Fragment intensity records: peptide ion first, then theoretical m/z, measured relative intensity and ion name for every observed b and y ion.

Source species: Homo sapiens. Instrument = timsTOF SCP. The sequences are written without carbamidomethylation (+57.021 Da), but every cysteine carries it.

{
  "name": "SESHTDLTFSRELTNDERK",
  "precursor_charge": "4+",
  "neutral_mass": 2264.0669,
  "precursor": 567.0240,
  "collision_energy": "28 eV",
  "ions": [
  {"mz": 304.114, "intensity": 35, "ion": "b3"},
  {"mz": 329.127, "intensity": 68, "ion": "b6 2+"},
  {"mz": 331.167, "intensity": 45, "ion": "y5 2+"},
  {"mz": 385.669, "intensity": 36, "ion": "b7 2+"},
  {"mz": 432.257, "intensity": 38, "ion": "y3"},
  {"mz": 436.193, "intensity": 51, "ion": "b8 2+"},
  {"mz": 441.173, "intensity": 25, "ion": "b4"},
  {"mz": 542.221, "intensity": 24, "ion": "b5"},
  {"mz": 547.283, "intensity": 32, "ion": "y4"},
  {"mz": 624.321, "intensity": 40, "ion": "y10 2+"},
  {"mz": 631.294, "intensity": 39, "ion": "b11 2+"},
  {"mz": 657.247, "intensity": 68, "ion": "b6"},
  {"mz": 661.326, "intensity": 20, "ion": "y5"},
  {"mz": 695.815, "intensity": 36, "ion": "b12 2+"},
  {"mz": 697.855, "intensity": 100, "ion": "y11 2+"},
  {"mz": 748.379, "intensity": 42, "ion": "y12 2+"},
  {"mz": 752.357, "intensity": 60, "ion": "b13 2+"},
  {"mz": 762.374, "intensity": 37, "ion": "y6"},
  {"mz": 770.332, "intensity": 49, "ion": "b7"},
  {"mz": 802.881, "intensity": 32, "ion": "b14 2+"},
  {"mz": 871.379, "intensity": 50, "ion": "b8"},
  {"mz": 917.416, "intensity": 34, "ion": "b16 2+"},
  {"mz": 1004.501, "intensity": 17, "ion": "y8"}
]
}

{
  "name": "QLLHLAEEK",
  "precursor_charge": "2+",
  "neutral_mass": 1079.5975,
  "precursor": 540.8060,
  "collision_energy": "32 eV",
  "ions": [
  {"mz": 242.150, "intensity": 54, "ion": "b2"},
  {"mz": 276.155, "intensity": 71, "ion": "y2"},
  {"mz": 355.234, "intensity": 49, "ion": "b3"},
  {"mz": 405.198, "intensity": 55, "ion": "y3"},
  {"mz": 476.235, "intensity": 6, "ion": "y4"},
  {"mz": 492.293, "intensity": 42, "ion": "b4"},
  {"mz": 589.319, "intensity": 58, "ion": "y5"},
  {"mz": 605.377, "intensity": 40, "ion": "b5"},
  {"mz": 676.414, "intensity": 55, "ion": "b6"},
  {"mz": 726.378, "intensity": 100, "ion": "y6"},
  {"mz": 805.457, "intensity": 11, "ion": "b7"},
  {"mz": 839.462, "intensity": 34, "ion": "y7"},
  {"mz": 934.499, "intensity": 31, "ion": "b8"},
  {"mz": 952.546, "intensity": 36, "ion": "y8"}
]
}

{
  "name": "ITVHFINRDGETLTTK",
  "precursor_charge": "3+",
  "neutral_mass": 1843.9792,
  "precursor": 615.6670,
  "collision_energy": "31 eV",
  "ions": [
  {"mz": 349.208, "intensity": 35, "ion": "y3"},
  {"mz": 451.266, "intensity": 42, "ion": "b4"},
  {"mz": 510.770, "intensity": 45, "ion": "y9 2+"},
  {"mz": 548.799, "intensity": 40, "ion": "b9 2+"},
  {"mz": 567.791, "intensity": 54, "ion": "y10 2+"},
  {"mz": 624.333, "intensity": 37, "ion": "y11 2+"},
  {"mz": 692.354, "intensity": 34, "ion": "b12 2+"},
  {"mz": 692.383, "intensity": 6, "ion": "y6"},
  {"mz": 697.867, "intensity": 46, "ion": "y12 2+"},
  {"mz": 711.419, "intensity": 24, "ion": "b6"},
  {"mz": 748.896, "intensity": 41, "ion": "b13 2+"},
  {"mz": 749.404, "intensity": 30, "ion": "y7"},
  {"mz": 766.397, "intensity": 88, "ion": "y13 2+"},
  {"mz": 799.420, "intensity": 24, "ion": "b14 2+"},
  {"mz": 815.931, "intensity": 16, "ion": "y14 2+"},
  {"mz": 849.944, "intensity": 36, "ion": "b15 2+"},
  {"mz": 864.431, "intensity": 17, "ion": "y8"},
  {"mz": 866.455, "intensity": 100, "ion": "y15 2+"}
]
}

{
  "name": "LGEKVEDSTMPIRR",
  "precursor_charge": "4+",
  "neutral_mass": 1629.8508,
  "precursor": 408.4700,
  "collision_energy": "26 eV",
  "ions": [
  {"mz": 331.220, "intensity": 40, "ion": "y2"},
  {"mz": 428.250, "intensity": 27, "ion": "b4"},
  {"mz": 430.742, "intensity": 66, "ion": "y7 2+"},
  {"mz": 488.256, "intensity": 100, "ion": "y8 2+"},
  {"mz": 541.357, "intensity": 29, "ion": "y4"},
  {"mz": 552.777, "intensity": 58, "ion": "y9 2+"},
  {"mz": 602.311, "intensity": 55, "ion": "y10 2+"},
  {"mz": 656.361, "intensity": 51, "ion": "b6"},
  {"mz": 666.359, "intensity": 48, "ion": "y11 2+"},
  {"mz": 672.397, "intensity": 38, "ion": "y5"},
  {"mz": 860.477, "intensity": 27, "ion": "y7"},
  {"mz": 959.468, "intensity": 13, "ion": "b9"}
]
}

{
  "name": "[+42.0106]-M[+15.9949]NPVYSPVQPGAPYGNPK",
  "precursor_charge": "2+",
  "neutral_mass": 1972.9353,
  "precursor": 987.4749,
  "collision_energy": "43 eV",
  "ions": [
  {"mz": 244.166, "intensity": 46, "ion": "y2"},
  {"mz": 304.096, "intensity": 77, "ion": "b2"},
  {"mz": 358.208, "intensity": 51, "ion": "y3"},
  {"mz": 401.149, "intensity": 67, "ion": "b3"},
  {"mz": 415.230, "intensity": 25, "ion": "y4"},
  {"mz": 500.217, "intensity": 100, "ion": "b4"},
  {"mz": 663.281, "intensity": 38, "ion": "b5"},
  {"mz": 675.346, "intensity": 41, "ion": "y6"},
  {"mz": 746.383, "intensity": 71, "ion": "y7"},
  {"mz": 750.313, "intensity": 68, "ion": "b6"},
  {"mz": 803.405, "intensity": 59, "ion": "y8"},
  {"mz": 900.457, "intensity": 46, "ion": "y9"},
  {"mz": 946.434, "intensity": 20, "ion": "b8"},
  {"mz": 1028.516, "intensity": 37, "ion": "y10"},
  {"mz": 1224.637, "intensity": 38, "ion": "y12"},
  {"mz": 1311.669, "intensity": 36, "ion": "y13"}
]
}

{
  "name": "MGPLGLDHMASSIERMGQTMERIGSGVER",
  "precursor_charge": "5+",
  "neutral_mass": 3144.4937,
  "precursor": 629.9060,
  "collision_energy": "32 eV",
  "ions": [
  {"mz": 437.249, "intensity": 6, "ion": "y8 2+"},
  {"mz": 456.228, "intensity": 50, "ion": "b5"},
  {"mz": 567.290, "intensity": 84, "ion": "y10 2+"},
  {"mz": 775.874, "intensity": 100, "ion": "y14 2+"},
  {"mz": 821.397, "intensity": 69, "ion": "b8"}
]
}

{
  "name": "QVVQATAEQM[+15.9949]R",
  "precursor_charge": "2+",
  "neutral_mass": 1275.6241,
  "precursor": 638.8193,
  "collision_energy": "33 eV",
  "ions": [
  {"mz": 327.203, "intensity": 79, "ion": "b3"},
  {"mz": 450.213, "intensity": 33, "ion": "y3"},
  {"mz": 455.261, "intensity": 33, "ion": "b4"},
  {"mz": 526.298, "intensity": 31, "ion": "b5"},
  {"mz": 579.255, "intensity": 50, "ion": "y4"},
  {"mz": 650.293, "intensity": 63, "ion": "y5"},
  {"mz": 751.340, "intensity": 100, "ion": "y6"},
  {"mz": 822.377, "intensity": 58, "ion": "y7"},
  {"mz": 950.436, "intensity": 48, "ion": "y8"},
  {"mz": 1049.504, "intensity": 32, "ion": "y9"}
]
}

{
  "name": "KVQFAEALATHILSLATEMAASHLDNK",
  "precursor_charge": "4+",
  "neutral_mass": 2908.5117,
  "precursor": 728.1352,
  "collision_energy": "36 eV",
  "ions": [
  {"mz": 655.367, "intensity": 100, "ion": "b12 2+"},
  {"mz": 713.358, "intensity": 41, "ion": "y6"},
  {"mz": 755.425, "intensity": 82, "ion": "b14 2+"},
  {"mz": 784.395, "intensity": 47, "ion": "y7"},
  {"mz": 855.432, "intensity": 56, "ion": "y8"},
  {"mz": 887.499, "intensity": 35, "ion": "b8"},
  {"mz": 986.472, "intensity": 43, "ion": "y9"},
  {"mz": 1341.681, "intensity": 7, "ion": "y25 2+"}
]
}

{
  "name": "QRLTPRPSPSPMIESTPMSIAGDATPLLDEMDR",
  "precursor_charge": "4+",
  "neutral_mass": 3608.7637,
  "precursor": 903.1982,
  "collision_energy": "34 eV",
  "ions": [
  {"mz": 494.742, "intensity": 77, "ion": "y8 2+"},
  {"mz": 665.256, "intensity": 48, "ion": "y5"},
  {"mz": 778.340, "intensity": 43, "ion": "y6"},
  {"mz": 988.477, "intensity": 70, "ion": "y8"},
  {"mz": 1004.011, "intensity": 100, "ion": "b18 2+"},
  {"mz": 1047.527, "intensity": 92, "ion": "b19 2+"},
  {"mz": 1275.589, "intensity": 47, "ion": "y11"}
]
}

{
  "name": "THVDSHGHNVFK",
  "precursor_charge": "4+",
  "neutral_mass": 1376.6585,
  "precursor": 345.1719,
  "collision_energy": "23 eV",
  "ions": [
  {"mz": 294.181, "intensity": 69, "ion": "y2"},
  {"mz": 338.182, "intensity": 41, "ion": "b3"},
  {"mz": 367.664, "intensity": 59, "ion": "b7 2+"},
  {"mz": 419.720, "intensity": 43, "ion": "y7 2+"},
  {"mz": 436.194, "intensity": 100, "ion": "b8 2+"},
  {"mz": 453.209, "intensity": 20, "ion": "b4"},
  {"mz": 493.215, "intensity": 54, "ion": "b9 2+"},
  {"mz": 734.322, "intensity": 32, "ion": "b7"}
]
}

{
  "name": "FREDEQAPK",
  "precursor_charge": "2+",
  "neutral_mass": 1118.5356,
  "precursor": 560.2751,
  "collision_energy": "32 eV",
  "ions": [
  {"mz": 244.166, "intensity": 100, "ion": "y2"},
  {"mz": 304.177, "intensity": 99, "ion": "b2"},
  {"mz": 443.261, "intensity": 88, "ion": "y4"},
  {"mz": 572.304, "intensity": 56, "ion": "y5"},
  {"mz": 677.289, "intensity": 91, "ion": "b5"},
  {"mz": 805.348, "intensity": 71, "ion": "b6"},
  {"mz": 816.373, "intensity": 86, "ion": "y7"},
  {"mz": 876.385, "intensity": 83, "ion": "b7"}
]
}

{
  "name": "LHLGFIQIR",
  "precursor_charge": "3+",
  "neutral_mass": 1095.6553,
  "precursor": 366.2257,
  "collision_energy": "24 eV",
  "ions": [
  {"mz": 251.150, "intensity": 95, "ion": "b2"},
  {"mz": 364.234, "intensity": 100, "ion": "b3"},
  {"mz": 416.262, "intensity": 80, "ion": "y3"},
  {"mz": 421.256, "intensity": 72, "ion": "b4"},
  {"mz": 529.346, "intensity": 73, "ion": "y4"},
  {"mz": 568.324, "intensity": 59, "ion": "b5"},
  {"mz": 733.436, "intensity": 53, "ion": "y6"}
]
}

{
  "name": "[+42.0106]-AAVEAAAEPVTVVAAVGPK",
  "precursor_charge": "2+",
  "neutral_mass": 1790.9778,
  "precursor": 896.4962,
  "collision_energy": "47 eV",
  "ions": [
  {"mz": 284.160, "intensity": 56, "ion": "b3"},
  {"mz": 400.255, "intensity": 41, "ion": "y4"},
  {"mz": 413.203, "intensity": 74, "ion": "b4"},
  {"mz": 484.240, "intensity": 73, "ion": "b5"},
  {"mz": 542.330, "intensity": 55, "ion": "y6"},
  {"mz": 555.277, "intensity": 100, "ion": "b6"},
  {"mz": 626.314, "intensity": 56, "ion": "b7"},
  {"mz": 641.398, "intensity": 18, "ion": "y7"},
  {"mz": 841.514, "intensity": 16, "ion": "y9"},
  {"mz": 1037.635, "intensity": 96, "ion": "y11"},
  {"mz": 1166.678, "intensity": 15, "ion": "y12"},
  {"mz": 1308.752, "intensity": 70, "ion": "y14"}
]
}

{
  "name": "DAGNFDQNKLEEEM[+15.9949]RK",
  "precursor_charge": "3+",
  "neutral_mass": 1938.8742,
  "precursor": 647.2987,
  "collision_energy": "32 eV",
  "ions": [
  {"mz": 358.136, "intensity": 37, "ion": "b4"},
  {"mz": 419.192, "intensity": 51, "ion": "y6 2+"},
  {"mz": 450.249, "intensity": 28, "ion": "y3"},
  {"mz": 505.204, "intensity": 68, "ion": "b5"},
  {"mz": 579.292, "intensity": 39, "ion": "y4"},
  {"mz": 596.803, "intensity": 47, "ion": "y9 2+"},
  {"mz": 620.231, "intensity": 32, "ion": "b6"},
  {"mz": 660.832, "intensity": 100, "ion": "y10 2+"},
  {"mz": 708.334, "intensity": 30, "ion": "y5"},
  {"mz": 718.346, "intensity": 68, "ion": "y11 2+"},
  {"mz": 791.880, "intensity": 39, "ion": "y12 2+"},
  {"mz": 837.377, "intensity": 31, "ion": "y6"},
  {"mz": 848.902, "intensity": 37, "ion": "y13 2+"},
  {"mz": 877.412, "intensity": 65, "ion": "y14 2+"},
  {"mz": 950.461, "intensity": 32, "ion": "y7"},
  {"mz": 1192.599, "intensity": 13, "ion": "y9"}
]
}